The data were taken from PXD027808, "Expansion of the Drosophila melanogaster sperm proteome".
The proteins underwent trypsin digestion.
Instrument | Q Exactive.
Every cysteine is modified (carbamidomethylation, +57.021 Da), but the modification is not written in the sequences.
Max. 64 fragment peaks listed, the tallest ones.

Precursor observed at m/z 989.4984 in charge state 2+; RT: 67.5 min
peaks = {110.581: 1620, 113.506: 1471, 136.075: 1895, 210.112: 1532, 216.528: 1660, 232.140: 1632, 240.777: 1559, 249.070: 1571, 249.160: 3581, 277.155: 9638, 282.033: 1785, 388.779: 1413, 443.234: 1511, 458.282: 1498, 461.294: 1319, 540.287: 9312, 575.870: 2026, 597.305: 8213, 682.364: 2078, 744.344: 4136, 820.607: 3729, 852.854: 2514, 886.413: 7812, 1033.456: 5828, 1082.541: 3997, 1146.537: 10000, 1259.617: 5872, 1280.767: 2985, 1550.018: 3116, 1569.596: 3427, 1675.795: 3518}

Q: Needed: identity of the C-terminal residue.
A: R = arginine.

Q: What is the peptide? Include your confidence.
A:
#1 IYVQNTLLM(ox)AAM(ox)GPPGGGR - confident

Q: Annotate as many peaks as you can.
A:
* 1146.537 = y12
* 277.155 = b2
* 540.287 = y6
* 597.305 = y7
* 886.413 = y10
* 1259.617 = y13
* 1033.456 = y11
* 744.344 = y8
* 1082.541 = y12-CH4SO
* 249.160 = a2
* 136.075 = Imm-Y
* 232.140 = y2
* 443.234 = y5

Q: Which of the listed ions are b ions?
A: b2.

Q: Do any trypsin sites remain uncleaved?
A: Missed cleavages: none.

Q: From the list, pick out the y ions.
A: y2, y5, y6, y7, y8, y10, y11, y12 and y13.